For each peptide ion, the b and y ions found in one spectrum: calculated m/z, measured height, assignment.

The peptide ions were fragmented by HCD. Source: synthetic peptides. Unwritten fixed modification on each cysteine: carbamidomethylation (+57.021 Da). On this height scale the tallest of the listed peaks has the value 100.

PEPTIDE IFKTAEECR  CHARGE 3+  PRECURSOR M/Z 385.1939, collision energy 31
- peak 893.41 3 y7
- peak 765.32 100 y6
- peak 664.27 34 y5
- peak 593.23 13 y4
- peak 520.75 5 y8++
- peak 490.30 1 b4
- peak 490.23 1 b8++
- peak 464.19 17 y3
- peak 447.21 16 y7++
- peak 383.16 1 y6++
- peak 335.15 28 y2
- peak 332.64 1 y5++
- peak 261.16 1 b2
- peak 195.13 1 b3++
- peak 175.12 9 y1
- peak 168.08 1 y2++

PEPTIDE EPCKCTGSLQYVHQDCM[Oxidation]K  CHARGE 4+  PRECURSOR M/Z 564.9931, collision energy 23
- peak 933.39 3 y7
- peak 834.32 6 y6
- peak 791.85 15 y13++
- peak 741.33 81 y12++
- peak 712.82 60 y11++
- peak 677.62 13 y16+++
- peak 669.30 100 y10++
- peak 624.28 22 y15+++
- peak 612.76 72 y9++
- peak 581.58 3 y14+++
- peak 548.73 33 y8++
- peak 528.24 7 y13+++
- peak 494.56 3 y12+++
- peak 475.55 7 y11+++
- peak 467.20 6 y7++
- peak 454.18 2 y3
- peak 446.54 11 y10+++
- peak 408.84 5 y9+++
- peak 366.16 5 y8+++
- peak 147.11 3 y1

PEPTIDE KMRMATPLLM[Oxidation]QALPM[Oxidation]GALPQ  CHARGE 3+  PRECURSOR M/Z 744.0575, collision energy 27
- peak 1501.81 3 b13
- peak 1041.54 1 y10
- peak 994.02 41 b18++
- peak 986.01 3 y18++
- peak 937.48 17 b17++
- peak 929.51 1 b8
- peak 901.96 4 b16++
- peak 873.45 2 b15++
- peak 751.41 4 b13++
- peak 694.86 2 b12++
- peak 659.35 1 b11++
- peak 595.32 1 b10++
- peak 521.80 1 b9++
- peak 357.21 3 y3
- peak 244.13 100 y2
- peak 147.08 15 y1

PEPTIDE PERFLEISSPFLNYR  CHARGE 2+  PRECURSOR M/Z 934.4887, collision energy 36
- peak 1485.77 17 y12
- peak 1338.71 16 y11
- peak 1303.67 22 b11
- peak 1225.62 43 y10
- peak 1096.58 55 y9
- peak 983.49 78 y8
- peak 896.46 18 y7
- peak 821.44 56 y13++
- peak 809.43 15 y6
- peak 772.40 49 b6
- peak 452.23 14 y3
- peak 383.20 17 b3
- peak 338.18 90 y2
- peak 227.10 20 b2
- peak 175.12 100 y1

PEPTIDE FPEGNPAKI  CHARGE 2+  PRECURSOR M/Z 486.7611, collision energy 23
- peak 841.42 11 b8
- peak 825.45 18 y8
- peak 728.39 24 y7
- peak 713.33 33 b7
- peak 599.35 8 y6
- peak 545.24 11 b5
- peak 428.29 8 y4
- peak 421.21 4 b8++
- peak 413.23 100 y8++
- peak 374.17 4 b3
- peak 260.20 18 y2
- peak 245.13 11 b2
- peak 132.10 9 y1

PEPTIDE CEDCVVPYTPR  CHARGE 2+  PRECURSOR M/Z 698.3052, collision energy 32
- peak 1235.57 3 y10
- peak 1106.53 21 y9
- peak 1023.39 1 b8
- peak 991.50 12 y8
- peak 831.47 12 y7
- peak 763.27 2 b6
- peak 732.40 34 y6
- peak 664.21 6 b5
- peak 633.34 100 y5
- peak 565.14 10 b4
- peak 536.28 3 y4
- peak 405.11 23 b3
- peak 373.22 3 y3
- peak 290.08 14 b2
- peak 272.17 10 y2
- peak 175.12 10 y1

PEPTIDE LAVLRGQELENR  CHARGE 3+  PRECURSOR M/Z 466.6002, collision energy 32
- peak 867.50 2 b8
- peak 845.41 6 y7
- peak 788.39 1 y6
- peak 738.46 1 b7
- peak 660.33 2 y5
- peak 642.85 87 y11++
- peak 612.34 1 b11++
- peak 607.34 100 y10++
- peak 557.80 26 y9++
- peak 553.38 1 b5
- peak 531.29 5 y4
- peak 501.26 4 y8++
- peak 434.26 1 b8++
- peak 418.20 3 y3
- peak 289.16 12 y2
- peak 284.20 1 b3
- peak 266.15 1 y4++
- peak 185.13 13 b2
- peak 175.12 4 y1

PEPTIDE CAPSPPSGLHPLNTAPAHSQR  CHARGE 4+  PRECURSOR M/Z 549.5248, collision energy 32
- peak 1191.62 9 y11
- peak 1004.46 3 b10
- peak 982.51 5 y19++
- peak 981.49 6 y9
- peak 933.98 17 y18++
- peak 867.40 15 b9
- peak 841.94 31 y16++
- peak 766.40 9 y7
- peak 750.87 6 b15++
- peak 715.35 16 b14++
- peak 695.36 100 y6
- peak 664.84 32 y12++
- peak 664.82 32 b13++
- peak 622.99 30 y18+++
- peak 607.80 10 b12++
- peak 598.31 16 y5
- peak 596.32 35 y11++
- peak 561.63 21 y16+++
- peak 529.28 4 y15+++
- peak 527.27 24 y4
- peak 513.21 9 b5
- peak 502.73 12 b10++
- peak 491.25 6 y9++
- peak 443.57 8 y12+++
- peak 397.88 7 y11+++
- peak 390.21 16 y3
- peak 383.70 5 y7++
- peak 348.18 53 y6++
- peak 329.13 48 b3
- peak 303.18 7 y2
- peak 264.14 20 y4++
- peak 232.08 10 b2
- peak 175.12 13 y1

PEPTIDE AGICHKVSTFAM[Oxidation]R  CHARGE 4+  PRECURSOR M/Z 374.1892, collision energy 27
- peak 853.43 1 b8
- peak 827.41 2 y7
- peak 766.40 2 b7
- peak 728.34 4 y6
- peak 667.33 4 b6
- peak 641.31 2 y5
- peak 626.80 12 y10++
- peak 551.28 4 b10++
- peak 546.78 5 y9++
- peak 540.26 20 y4
- peak 539.24 2 b5
- peak 478.26 22 y8++
- peak 477.74 26 b9++
- peak 474.90 8 y12+++
- peak 455.90 10 y11+++
- peak 427.22 2 b8++
- peak 393.19 100 y3
- peak 383.71 4 b7++
- peak 322.15 47 y2
- peak 321.16 1 y5++
- peak 319.17 4 y8+++
- peak 318.83 5 b9+++
- peak 270.63 8 y4++
- peak 242.15 5 b3
- peak 197.10 9 y3++
- peak 175.12 30 y1
- peak 129.07 9 b2